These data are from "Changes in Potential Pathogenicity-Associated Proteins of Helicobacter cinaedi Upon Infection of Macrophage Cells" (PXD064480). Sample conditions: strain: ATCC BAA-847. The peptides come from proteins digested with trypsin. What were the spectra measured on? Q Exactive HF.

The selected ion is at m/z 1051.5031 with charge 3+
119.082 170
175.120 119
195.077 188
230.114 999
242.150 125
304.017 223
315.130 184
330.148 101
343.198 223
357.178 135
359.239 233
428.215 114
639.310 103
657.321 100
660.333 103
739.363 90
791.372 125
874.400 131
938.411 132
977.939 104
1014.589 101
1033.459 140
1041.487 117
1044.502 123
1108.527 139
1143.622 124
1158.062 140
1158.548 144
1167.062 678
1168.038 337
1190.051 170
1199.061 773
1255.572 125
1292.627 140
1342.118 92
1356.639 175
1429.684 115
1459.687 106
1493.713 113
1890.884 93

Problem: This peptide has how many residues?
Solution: Number of residues: 28.

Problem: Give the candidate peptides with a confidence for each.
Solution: TQLQDAVPMTLGQEFHTFAVM[Oxidation]MGEDIAR [95%]

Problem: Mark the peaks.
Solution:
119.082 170 ?
175.120 119 y1
195.077 188 ?
230.114 999 b2
242.150 125 internal QL
304.017 223 ?
315.130 184 internal QDA
330.148 101 internal PMT
343.198 223 b3
357.178 135 internal LQD
359.239 233 y3
428.215 114 internal LQDA
639.310 103 b6-H2O
657.321 100 b6
660.333 103 y6
739.363 90 b7-NH3
791.372 125 y7
874.400 131 ?
938.411 132 y8
977.939 104 y17²⁺
1014.589 101 ?
1033.459 140 ?
1041.487 117 ?
1044.502 123 ?
1108.527 139 y10
1143.622 124 ?
1158.062 140 ?
1158.548 144 ?
1167.062 678 y21-CH4SO²⁺
1168.038 337 ?
1190.051 170 y21-H2O²⁺
1199.061 773 y21²⁺
1255.572 125 y11
1292.627 140 y12-CH4SO
1342.118 92 ?
1356.639 175 y12
1429.684 115 y13-CH4SO
1459.687 106 ?
1493.713 113 y13
1890.884 93 y17-CH4SO